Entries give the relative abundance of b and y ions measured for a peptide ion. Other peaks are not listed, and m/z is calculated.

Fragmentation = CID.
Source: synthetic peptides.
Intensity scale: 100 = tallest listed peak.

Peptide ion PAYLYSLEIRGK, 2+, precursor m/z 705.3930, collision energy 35
965.541(100) = y8
802.478(80) = y7
621.348(49) = y10^2+
332.160(39) = b3
1078.625(30) = y9
473.319(29) = y4
602.362(27) = y5
445.245(22) = b4
608.308(20) = b5
715.446(20) = y6
656.867(18) = y11^2+
1241.689(15) = y10
937.467(13) = b8
603.830(12) = b10^2+
360.235(9) = y3
1206.652(8) = b10
695.340(7) = b6
483.274(4) = y8^2+
1050.551(4) = b9
632.340(4) = b11^2+
808.424(2) = b7
1312.726(2) = y11
539.816(2) = y9^2+
1263.673(2) = b11
204.134(1) = y2
401.743(1) = y7^2+
358.227(1) = y6^2+

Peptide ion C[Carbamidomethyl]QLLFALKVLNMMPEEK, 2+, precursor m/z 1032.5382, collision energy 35
502.251(100) = y4
1090.527(77) = y9
1218.622(75) = y10
991.459(70) = y8
1562.826(67) = b13
1402.743(61) = y12
878.375(60) = y7
888.494(56) = y15^2+
1549.812(55) = y13
1331.706(48) = y11
1186.702(46) = b10
1073.618(38) = b9
846.454(35) = b7
633.291(32) = y5
402.181(29) = b3
764.332(22) = y6
733.370(22) = b6
1431.785(17) = b12
1662.896(17) = y14
830.443(17) = b14^2+
716.396(17) = b12^2+
974.549(16) = b8
1300.745(16) = b11
515.265(11) = b4
959.485(11) = b16^2+
1788.921(10) = b15
662.333(10) = b5
831.952(9) = y14^2+
952.523(6) = y16^2+
775.409(6) = y13^2+
1775.980(5) = y15
405.198(3) = y3
1917.964(3) = b16
289.096(2) = b2
537.312(2) = b9^2+
496.233(1) = y8^2+
1659.878(1) = b14

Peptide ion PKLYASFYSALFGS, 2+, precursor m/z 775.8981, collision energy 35
1241.656(100) = b11
970.503(43) = b8
694.866(39) = b12^2+
1128.572(37) = b10
807.440(35) = b7
573.340(32) = b5
660.372(27) = b6
723.377(22) = b13^2+
744.356(18) = y7
1057.535(17) = b9
621.332(15) = b11^2+
310.140(12) = y3
502.302(11) = b4
581.293(9) = y6
1388.725(8) = b12
423.224(8) = y4
891.425(8) = y8
978.457(7) = y9
1049.494(7) = y10
727.372(5) = y13^2+
339.239(4) = b3
494.261(4) = y5
1212.557(3) = y11
226.155(3) = b2
1325.641(3) = y12
529.271(2) = b9^2+
1453.736(1) = y13
1445.746(1) = b13
404.224(1) = b7^2+

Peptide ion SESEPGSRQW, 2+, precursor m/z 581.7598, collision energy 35
730.363(100) = y6
433.157(23) = b4
365.685(17) = y6^2+
217.082(15) = b2
946.438(12) = y8
473.723(11) = y8^2+
958.422(8) = b9
479.715(6) = b9^2+
489.257(5) = y3
830.364(5) = b8
304.114(4) = b3
859.406(4) = y7
633.310(4) = y5
205.097(3) = y1
674.263(2) = b7
333.156(2) = y2
576.289(1) = y4
530.209(1) = b5
538.244(1) = y9^2+
430.206(1) = y7^2+
317.159(1) = y5^2+
587.231(1) = b6

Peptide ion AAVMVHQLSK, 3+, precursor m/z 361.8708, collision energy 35
471.265(100) = y8^2+
421.731(16) = y7^2+
506.784(12) = y9^2+
143.081(7) = b2
356.211(4) = y6^2+
242.150(2) = b3
306.677(1) = y5^2+
347.229(1) = y3
475.287(1) = y4
711.415(1) = y6
612.346(1) = y5
305.163(1) = b6^2+
373.190(1) = b4
234.145(1) = y2
147.113(1) = y1
469.250(1) = b9^2+
238.147(1) = y4^2+
609.318(1) = b6
842.455(1) = y7
369.192(1) = b7^2+
174.118(1) = y3^2+
737.376(1) = b7

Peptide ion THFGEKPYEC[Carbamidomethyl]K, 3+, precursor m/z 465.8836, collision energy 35
579.268(100) = y9^2+
348.655(33) = y5^2+
239.114(31) = b2
696.302(22) = y5
505.734(16) = y8^2+
307.143(12) = y2
386.182(10) = b3
572.246(10) = b5
545.254(10) = b9^2+
700.341(7) = b6
599.249(6) = y4
436.186(5) = y3
222.106(5) = b4^2+
647.798(4) = y10^2+
412.702(4) = y6^2+
625.269(3) = b10^2+
399.201(2) = b7^2+
824.397(1) = y6
443.204(1) = b4
350.674(1) = b6^2+
477.223(1) = y7^2+
147.113(1) = y1
1010.461(1) = y8
953.440(1) = y7
1089.500(1) = b9
300.128(1) = y4^2+
960.457(1) = b8

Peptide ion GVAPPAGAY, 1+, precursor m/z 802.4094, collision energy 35
575.282(100) = y6
646.320(22) = y7
621.336(20) = b8
550.298(6) = b7
493.277(3) = b6
478.230(2) = y5
422.240(1) = b5
325.187(1) = b4
310.140(1) = y3
381.177(1) = y4
745.388(1) = y8
253.118(1) = y2
228.134(1) = b3

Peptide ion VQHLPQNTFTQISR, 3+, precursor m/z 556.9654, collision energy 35
604.341(100) = y5
751.410(72) = y6
547.783(49) = y9^2+
459.743(47) = b8^2+
533.277(44) = b9^2+
503.294(38) = y4
596.309(32) = y10^2+
478.277(29) = b4
575.330(24) = b5
375.235(22) = y3
483.754(19) = y8^2+
703.389(18) = b6
376.208(17) = y6^2+
852.457(17) = y7
583.801(16) = b10^2+
721.381(15) = y12^2+
409.219(15) = b7^2+
352.198(14) = b6^2+
647.831(14) = b11^2+
704.373(13) = b12^2+
262.151(12) = y2
966.500(11) = y8
747.889(10) = b13^2+
652.852(9) = y11^2+
817.432(9) = b7
302.674(9) = y5^2+
228.134(9) = b2
918.479(9) = b8
365.193(7) = b3
175.119(5) = y1
1065.548(4) = b9
252.150(3) = y4^2+
785.410(2) = y13^2+
288.169(2) = b5^2+
1166.595(2) = b10
183.100(1) = b3^2+
188.121(1) = y3^2+
1094.559(1) = y9

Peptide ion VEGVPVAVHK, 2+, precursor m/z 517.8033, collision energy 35
650.398(100) = y6
385.208(32) = b4
806.488(23) = y8
229.118(13) = b2
286.140(12) = b3
403.748(6) = y8^2+
325.703(3) = y6^2+
468.269(3) = y9^2+
888.494(3) = b9
751.435(2) = b8
284.172(2) = y2
454.277(2) = y4
581.329(1) = b6
652.366(1) = b7
553.346(1) = y5
749.467(1) = y7
935.531(1) = y9
482.261(1) = b5
383.240(1) = y3
277.176(1) = y5^2+
147.113(1) = y1
375.237(1) = y7^2+

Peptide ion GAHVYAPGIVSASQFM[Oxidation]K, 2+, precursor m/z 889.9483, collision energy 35
1180.603(100) = y11
599.294(60) = b6
1414.703(35) = y13
1251.640(31) = y12
528.257(18) = b5
825.919(13) = y15^2+
365.193(13) = b4
814.376(12) = y7
913.445(11) = y8
866.452(10) = b9
965.520(10) = b10
1513.772(7) = y14
266.125(5) = b3
656.307(5) = y5
1123.589(4) = b12
1083.550(4) = y10
1026.529(3) = y9
727.344(3) = y6
1052.552(2) = b11
816.896(2) = b16^2+
1338.680(2) = b14
696.346(2) = b7
1210.621(2) = b13
1485.749(2) = b15
753.368(1) = b8
441.217(1) = y3
483.264(1) = b10^2+
569.275(1) = y4
743.378(1) = b15^2+
590.805(1) = y11^2+
757.390(1) = y14^2+
294.148(1) = y2
1632.784(1) = b16
377.188(1) = b8^2+
626.324(1) = y12^2+
605.814(1) = b13^2+
861.438(1) = y16^2+
542.279(1) = y10^2+
669.844(1) = b14^2+
707.855(1) = y13^2+
562.298(1) = b12^2+
457.226(1) = y8^2+
433.730(1) = b9^2+
1650.831(1) = y15
513.768(1) = y9^2+
1721.868(1) = y16

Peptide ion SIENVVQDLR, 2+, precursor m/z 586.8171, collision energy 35
630.357(100) = y5
543.277(48) = b5
543.301(48) = y9^2+
531.289(45) = y4
972.511(32) = y8
486.759(28) = y8^2+
843.468(27) = y7
403.230(24) = y3
288.203(17) = y2
642.346(13) = b6
729.425(11) = y6
998.515(10) = b9
885.431(10) = b8
770.404(9) = b7
201.123(8) = b2
330.166(6) = b3
444.209(5) = b4
175.119(3) = y1
315.682(1) = y5^2+
422.238(1) = y7^2+
365.216(1) = y6^2+